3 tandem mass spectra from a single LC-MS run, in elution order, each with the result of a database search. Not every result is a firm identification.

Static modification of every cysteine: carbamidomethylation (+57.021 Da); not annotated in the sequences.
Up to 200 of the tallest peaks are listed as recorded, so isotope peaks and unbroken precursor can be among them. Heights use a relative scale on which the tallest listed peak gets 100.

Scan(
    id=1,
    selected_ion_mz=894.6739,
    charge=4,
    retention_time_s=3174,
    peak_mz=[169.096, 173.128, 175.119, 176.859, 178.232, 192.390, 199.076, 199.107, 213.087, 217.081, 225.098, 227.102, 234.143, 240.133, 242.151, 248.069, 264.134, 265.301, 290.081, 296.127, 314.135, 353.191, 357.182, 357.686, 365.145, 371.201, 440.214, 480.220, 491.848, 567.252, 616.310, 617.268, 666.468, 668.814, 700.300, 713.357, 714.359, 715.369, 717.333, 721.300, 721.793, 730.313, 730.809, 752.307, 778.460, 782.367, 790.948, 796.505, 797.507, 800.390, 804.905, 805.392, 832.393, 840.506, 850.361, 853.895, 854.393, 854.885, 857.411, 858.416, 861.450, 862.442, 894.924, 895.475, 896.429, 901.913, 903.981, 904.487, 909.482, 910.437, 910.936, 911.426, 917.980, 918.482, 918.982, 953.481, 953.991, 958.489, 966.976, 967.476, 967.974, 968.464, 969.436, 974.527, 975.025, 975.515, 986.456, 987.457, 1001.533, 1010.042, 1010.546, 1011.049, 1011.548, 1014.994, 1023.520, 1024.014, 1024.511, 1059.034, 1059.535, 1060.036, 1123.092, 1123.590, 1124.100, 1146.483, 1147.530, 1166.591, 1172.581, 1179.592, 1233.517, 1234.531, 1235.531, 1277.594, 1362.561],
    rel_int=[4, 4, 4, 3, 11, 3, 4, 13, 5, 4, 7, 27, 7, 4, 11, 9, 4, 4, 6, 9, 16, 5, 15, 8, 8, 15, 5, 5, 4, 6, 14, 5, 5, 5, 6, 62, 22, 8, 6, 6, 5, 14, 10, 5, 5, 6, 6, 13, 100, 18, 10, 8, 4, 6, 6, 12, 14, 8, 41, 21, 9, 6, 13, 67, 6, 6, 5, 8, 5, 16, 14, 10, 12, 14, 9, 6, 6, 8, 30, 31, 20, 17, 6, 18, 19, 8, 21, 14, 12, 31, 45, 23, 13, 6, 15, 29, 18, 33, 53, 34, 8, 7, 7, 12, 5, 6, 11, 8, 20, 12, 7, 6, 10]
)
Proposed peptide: LQES(+79.97)PKLSQAN(+0.98)GTRDIILAPESCEGSPSSAHSK
Est. probability: 0.85
Marked peaks: 234.143 is y2, 371.201 is y3, 616.310 is y6, 713.357 is y7, 357.182 is y7^2+, 800.390 is y8, 857.411 is y9, 986.456 is y10, 1146.483 is y11, 1233.517 is y12, 617.268 is y12^2+, 1362.561 is y13, 730.313 is y14^2+, 805.392 is y23^3+, 242.151 is b2, 1277.594 is b11, 853.895 is b15^2+, 910.437 is b16^2+, 966.976 is b17^2+, 1023.520 is b18^2+, 1059.034 is b19^2+, 353.191 is y3-H2O, 969.436 is y10-NH3, 721.300 is y14-H2O^2+, 721.793 is y14-NH3^2+, 440.214 is b4-H3PO4, 1179.592 is b11-H3PO4, 804.905 is b15-H3PO4^2+, 861.450 is b16-H3PO4^2+, 901.913 is b16-NH3^2+, 917.980 is b17-H3PO4^2+, 974.527 is b18-H3PO4^2+, 1014.994 is b18-NH3^2+, 1010.042 is b19-H3PO4^2+, 1123.092 is b21-H3PO4^2+, 169.096 is AP internal, 199.107 is PE-CO internal, 217.081 is ES internal, 225.098 is HS internal, 227.102 is PE internal, 248.069 is SC internal, 290.081 is CE internal, 296.127 is PES-H2O internal, 314.135 is PES internal, 480.220 is PSSAH internal, 567.252 is PSSAHS internal, 357.686 is y7^2+ 13C, 714.359 is y7 13C, 730.809 is y14^2+ 13C, 854.393 is b15^2+ 13C, 858.416 is y9 13C, 910.936 is b16^2+ 13C, 918.482 is b17-H3PO4^2+ 13C, 918.982 is b17-H3PO4^2+ 13C2, 967.476 is b17^2+ 13C, 967.974 is b17^2+ 13C2, 975.025 is b18-H3PO4^2+ 13C, 987.457 is y10 13C, 1010.546 is b19-H3PO4^2+ 13C, 1011.049 is b19-H3PO4^2+ 13C2, 1011.548 is b19-H3PO4^2+ 13C3, 1024.014 is b18^2+ 13C, 1024.511 is b18^2+ 13C2, 1059.535 is b19^2+ 13C, 1060.036 is b19^2+ 13C2, 1123.590 is b21-H3PO4^2+ 13C, 1124.100 is b21-H3PO4^2+ 13C2

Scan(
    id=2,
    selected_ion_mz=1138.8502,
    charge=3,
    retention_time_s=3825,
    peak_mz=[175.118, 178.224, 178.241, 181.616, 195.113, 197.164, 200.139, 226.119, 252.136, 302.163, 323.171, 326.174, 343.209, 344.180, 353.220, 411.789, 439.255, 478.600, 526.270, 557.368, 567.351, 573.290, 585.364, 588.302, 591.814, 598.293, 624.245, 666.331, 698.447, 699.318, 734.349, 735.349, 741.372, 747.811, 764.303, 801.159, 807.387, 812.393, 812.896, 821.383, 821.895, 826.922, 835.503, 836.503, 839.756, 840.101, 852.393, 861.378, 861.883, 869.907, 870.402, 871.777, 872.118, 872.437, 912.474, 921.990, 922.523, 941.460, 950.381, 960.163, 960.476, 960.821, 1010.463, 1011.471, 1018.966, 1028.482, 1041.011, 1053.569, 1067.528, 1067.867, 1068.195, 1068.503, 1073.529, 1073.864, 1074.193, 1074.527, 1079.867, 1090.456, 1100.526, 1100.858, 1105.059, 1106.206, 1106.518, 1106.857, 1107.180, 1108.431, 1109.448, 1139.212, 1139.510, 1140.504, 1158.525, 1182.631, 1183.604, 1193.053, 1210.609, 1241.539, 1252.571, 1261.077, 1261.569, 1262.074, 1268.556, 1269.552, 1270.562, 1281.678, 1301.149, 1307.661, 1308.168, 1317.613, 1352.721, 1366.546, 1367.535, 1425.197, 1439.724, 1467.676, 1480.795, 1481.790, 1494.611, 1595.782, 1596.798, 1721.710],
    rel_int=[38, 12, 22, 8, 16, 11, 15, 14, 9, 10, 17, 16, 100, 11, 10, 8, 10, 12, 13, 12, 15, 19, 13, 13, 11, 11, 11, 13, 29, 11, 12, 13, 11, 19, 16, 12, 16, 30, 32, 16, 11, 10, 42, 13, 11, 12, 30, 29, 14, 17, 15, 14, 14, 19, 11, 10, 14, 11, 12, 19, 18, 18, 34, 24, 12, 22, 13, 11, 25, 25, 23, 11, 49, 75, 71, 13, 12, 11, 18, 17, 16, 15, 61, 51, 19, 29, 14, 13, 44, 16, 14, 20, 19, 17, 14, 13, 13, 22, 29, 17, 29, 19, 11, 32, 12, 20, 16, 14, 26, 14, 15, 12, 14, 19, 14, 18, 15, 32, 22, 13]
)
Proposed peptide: KLETLLHSMEVAQN(+0.98)GVAKEEGTGES(+79.97)AGGS(+79.97)PAR
Est. probability: 0.85
Marked peaks: 175.118 is y1, 343.209 is y3, 624.245 is y6, 585.364 is b5, 698.447 is b6, 835.503 is b7, 922.523 is b8, 1053.569 is b9, 1182.631 is b10, 591.814 is b10^2+, 1281.678 is b11, 1352.721 is b12, 1480.795 is b13, 1595.782 is b14, 826.922 is b15^2+, 1105.059 is b20^2+, 526.270 is y6-H3PO4, 764.303 is y8-H3PO4, 950.381 is y10-H3PO4, 1108.431 is y12-H3PO4, 1366.546 is y14-H3PO4, 1494.611 is y15-H3PO4, 747.811 is y15-H3PO4^2+, 861.378 is y18-H3PO4^2+, 1241.539 is y25-H3PO4^2+, 353.220 is b3-H2O, 567.351 is b5-H2O, 557.368 is a5, 1106.206 is parent-H3PO4^3+, 344.180 is LET internal, 836.503 is b7 13C, 861.883 is y18-H3PO4^2+ 13C, 1481.790 is b13 13C, 1596.798 is b14 13C

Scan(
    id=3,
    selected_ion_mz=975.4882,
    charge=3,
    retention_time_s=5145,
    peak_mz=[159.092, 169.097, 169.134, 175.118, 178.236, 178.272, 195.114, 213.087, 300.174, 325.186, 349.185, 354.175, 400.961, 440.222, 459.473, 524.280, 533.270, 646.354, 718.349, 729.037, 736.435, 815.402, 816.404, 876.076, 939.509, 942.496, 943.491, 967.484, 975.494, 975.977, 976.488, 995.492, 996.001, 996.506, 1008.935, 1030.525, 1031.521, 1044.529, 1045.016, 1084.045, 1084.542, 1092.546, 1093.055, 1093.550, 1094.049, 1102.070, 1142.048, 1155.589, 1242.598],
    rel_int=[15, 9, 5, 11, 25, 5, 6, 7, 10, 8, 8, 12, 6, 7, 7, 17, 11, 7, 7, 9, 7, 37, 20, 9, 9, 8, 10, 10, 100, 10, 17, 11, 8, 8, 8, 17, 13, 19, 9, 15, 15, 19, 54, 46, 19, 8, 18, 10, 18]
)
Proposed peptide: LSLWAAPPGPPLSGGLS(+79.97)PDSKPGGAPSSSR picked at isotope +1
Est. probability: 0.75
Also possible: LSLWAAPPGPPLS(+79.97)GGLSPDSKPGGAPSSSR picked at isotope +1 (0.10)
Same sequence; the site is what is uncertain.
Marked peaks (best match): 175.118 is y1, 349.185 is y3, 533.270 is y5, 718.349 is y8, 815.402 is y9, 943.491 is y10, 1030.525 is y11, 1242.598 is y13, 995.492 is y22-H3PO4^2+, 1092.546 is y24-H3PO4^2+, 942.496 is parent-H3PO4^3+, 159.092 is imm W, 816.404 is y9 13C, 996.001 is y22-H3PO4^2+ 13C, 996.506 is y22-H3PO4^2+ 13C2, 1031.521 is y11 13C, 1093.055 is y24-H3PO4^2+ 13C, 1093.550 is y24-H3PO4^2+ 13C2, 1094.049 is y24-H3PO4^2+ 13C3

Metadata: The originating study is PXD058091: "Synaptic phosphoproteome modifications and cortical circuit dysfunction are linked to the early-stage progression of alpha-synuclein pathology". Sample organism: Mus musculus. Mice were injected in the cortex or striatum with mouse alpha-synuclein preformed fibrils (PFFs) or monomeric alpha-synuclein as control to model early synucleinopathy. Phosphoproteomics of sensorimotor cortex homogenates 3 months post-injection compares PFF- versus monomer-injected animals for each injection site. enzyme=trypsin. The fragmentation method was HCD, and the measurements were made on Orbitrap Fusion Lumos.